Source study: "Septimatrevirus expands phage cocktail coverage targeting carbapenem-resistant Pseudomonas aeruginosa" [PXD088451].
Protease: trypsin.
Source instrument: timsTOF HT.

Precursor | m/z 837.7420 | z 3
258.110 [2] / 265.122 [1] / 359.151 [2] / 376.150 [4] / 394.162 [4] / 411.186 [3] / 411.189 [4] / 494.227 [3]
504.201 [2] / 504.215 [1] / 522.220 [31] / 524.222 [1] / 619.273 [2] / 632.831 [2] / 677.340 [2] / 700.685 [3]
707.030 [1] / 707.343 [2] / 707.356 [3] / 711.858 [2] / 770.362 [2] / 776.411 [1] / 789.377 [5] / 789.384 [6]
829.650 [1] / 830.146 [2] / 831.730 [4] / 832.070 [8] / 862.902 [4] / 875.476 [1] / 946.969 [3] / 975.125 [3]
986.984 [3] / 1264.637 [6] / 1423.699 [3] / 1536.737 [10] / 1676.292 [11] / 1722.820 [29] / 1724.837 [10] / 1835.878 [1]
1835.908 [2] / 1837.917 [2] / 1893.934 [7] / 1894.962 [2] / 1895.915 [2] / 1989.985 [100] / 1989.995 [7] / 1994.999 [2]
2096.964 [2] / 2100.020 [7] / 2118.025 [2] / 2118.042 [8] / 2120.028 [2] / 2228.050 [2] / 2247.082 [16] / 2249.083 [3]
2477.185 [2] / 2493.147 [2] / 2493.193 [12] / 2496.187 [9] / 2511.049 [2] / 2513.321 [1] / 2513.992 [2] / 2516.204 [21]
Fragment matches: 677.340 y5 | 776.411 y6 +V | 875.476 y7 +V | 1264.637 y10 +PYE | 711.858 y12^2+ +GT | 1536.737 y13 +N | 1722.820 y14 +W | 1835.908 y15 +I | 946.969 y16^2+ +G | 1989.985 y17 +P | 2118.042 y18 +Q | 2247.082 y19 +E | 265.122 b2 +YT | 394.162 b3 +E | 522.220 b4 +Q | 619.273 b5 +P | 789.377 b7 +GI | 986.984 y17-NH3^2+ | 2100.020 y18-H2O | 376.150 b3-H2O | 494.227 a4 | 831.730 prec-H2O^3+ | 832.070 prec-NH3^3+ | 258.110 int EQ
Assignment: YTEQPGIWNGTPYEVVQDKMR - secure
Modifications: none; Error: +5.6 ppm; Bond coverage: 12 of 20; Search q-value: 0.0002; Source protein: Virion protein (A0A6M4B745); Location: 136-156; Residues whose order the peaks leave open: Y1-T2, G10-T11, P12-E14, Q17-R21